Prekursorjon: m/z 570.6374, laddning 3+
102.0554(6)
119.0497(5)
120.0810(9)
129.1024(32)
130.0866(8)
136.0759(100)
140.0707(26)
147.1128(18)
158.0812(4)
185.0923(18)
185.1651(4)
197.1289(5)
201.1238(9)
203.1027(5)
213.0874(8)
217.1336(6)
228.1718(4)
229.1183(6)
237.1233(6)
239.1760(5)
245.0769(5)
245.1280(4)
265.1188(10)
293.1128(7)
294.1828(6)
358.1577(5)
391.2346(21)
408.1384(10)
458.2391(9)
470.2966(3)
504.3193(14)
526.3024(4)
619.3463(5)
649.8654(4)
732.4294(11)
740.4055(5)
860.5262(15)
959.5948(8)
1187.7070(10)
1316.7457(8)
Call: ETYEDIVKLDLPFK
Match probability: 99%
Modified residues: none
Chemical formula: C80H124N16O25
Calculated mass: 1708.8924 Da
Bonds covered: 11 of 13
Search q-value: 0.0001
Observed mass: 1708.890 Da
Peak annotations: 102.0554 a1; 120.0810 Imm-F; 129.1024 y1-H2O; 130.0866 y1-NH3; 136.0759 Imm-Y; 147.1128 y1; 201.1238 int(DI-CO); 203.1027 a2; 213.0874 b2-H2O; 217.1336 int(PF-CO); 228.1718 int(VK); 229.1183 int(DI); 237.1233 int(TY-CO); 245.0769 int(ED); 245.1280 int(PF); 265.1188 int(TY); 293.1128 int(YE); 294.1828 y2; 391.2346 y3; 408.1384 int(YED); 470.2966 int(KLDL); 504.3193 y4; 619.3463 y5; 732.4294 y6; 740.4055 y12++; 860.5262 y7; 959.5948 y8; 1187.7070 y10; 1316.7457 y11

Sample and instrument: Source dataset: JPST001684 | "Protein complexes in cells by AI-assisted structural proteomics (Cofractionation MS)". Taxonomy: Bacillus subtilis subsp. subtilis str. 168. Experimental condition: strain: 168. Protease used: trypsin. Measurements were performed with Q Exactive as the instrument.